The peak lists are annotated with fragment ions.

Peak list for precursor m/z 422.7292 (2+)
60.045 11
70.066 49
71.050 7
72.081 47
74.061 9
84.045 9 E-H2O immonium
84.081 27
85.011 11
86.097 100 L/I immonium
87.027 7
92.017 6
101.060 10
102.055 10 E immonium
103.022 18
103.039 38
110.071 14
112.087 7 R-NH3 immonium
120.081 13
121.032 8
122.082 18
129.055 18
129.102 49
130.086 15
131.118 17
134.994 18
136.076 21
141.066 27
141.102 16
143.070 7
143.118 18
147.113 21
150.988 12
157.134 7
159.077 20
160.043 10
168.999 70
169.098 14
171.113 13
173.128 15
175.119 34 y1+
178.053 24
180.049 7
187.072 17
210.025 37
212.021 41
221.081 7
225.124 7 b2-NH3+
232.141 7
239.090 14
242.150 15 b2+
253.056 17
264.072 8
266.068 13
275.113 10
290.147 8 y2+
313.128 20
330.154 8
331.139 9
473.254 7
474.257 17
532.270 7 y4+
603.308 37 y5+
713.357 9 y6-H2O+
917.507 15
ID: IQAIEDR
Match probability: 0.60
Measured neutral mass: 843.444 Da

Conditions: Species listed for the study: Chlamydomonas reinhardtii and Saccharomyces cerevisiae. Sample conditions: material: cell lysate; medium: full medium with 2% glucose; extract: GFP-Trap co-immunoprecipitation, on-bead tryptic digest. The digestion used trypsin. Acquisition instrument: Q Exactive HF. Multiply charged fragments may be listed at their singly charged m/z, since the data were charge-deconvoluted.